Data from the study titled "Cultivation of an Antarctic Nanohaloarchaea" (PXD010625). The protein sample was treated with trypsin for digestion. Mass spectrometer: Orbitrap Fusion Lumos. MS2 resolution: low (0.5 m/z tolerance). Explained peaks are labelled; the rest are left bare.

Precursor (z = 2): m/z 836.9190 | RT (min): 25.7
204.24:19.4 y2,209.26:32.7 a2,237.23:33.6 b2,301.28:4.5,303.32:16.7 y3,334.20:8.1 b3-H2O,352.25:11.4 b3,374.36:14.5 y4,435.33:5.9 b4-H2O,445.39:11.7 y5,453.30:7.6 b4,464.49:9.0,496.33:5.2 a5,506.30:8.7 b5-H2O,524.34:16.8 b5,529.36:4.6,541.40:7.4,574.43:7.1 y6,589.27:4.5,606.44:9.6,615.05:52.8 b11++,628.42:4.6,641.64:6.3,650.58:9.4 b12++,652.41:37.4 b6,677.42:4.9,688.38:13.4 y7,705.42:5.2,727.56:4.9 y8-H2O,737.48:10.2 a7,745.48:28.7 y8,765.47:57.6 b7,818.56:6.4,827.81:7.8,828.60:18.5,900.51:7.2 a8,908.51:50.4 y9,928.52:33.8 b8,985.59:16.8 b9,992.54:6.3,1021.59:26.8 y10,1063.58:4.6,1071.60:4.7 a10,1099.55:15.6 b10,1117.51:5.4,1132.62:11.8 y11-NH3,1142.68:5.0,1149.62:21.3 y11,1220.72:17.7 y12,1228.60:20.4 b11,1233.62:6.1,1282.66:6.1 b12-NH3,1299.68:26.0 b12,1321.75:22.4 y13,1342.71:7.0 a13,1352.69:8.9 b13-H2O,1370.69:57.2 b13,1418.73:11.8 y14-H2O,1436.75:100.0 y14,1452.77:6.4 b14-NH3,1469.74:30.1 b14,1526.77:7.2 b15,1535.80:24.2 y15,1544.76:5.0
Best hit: HVDTAQIYGNEAAVGK (prob. 99%)
PTMs: none
Elemental formula: C72H113N21O25
Calculated monoisotopic mass: 1671.8216 Da
Precursor mass error: +1.1 ppm
Share of listed intensity explained: 88%
Cleavages seen: 15 of 15
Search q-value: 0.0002
Measured neutral mass: 1671.823 Da
Order taken from the database: none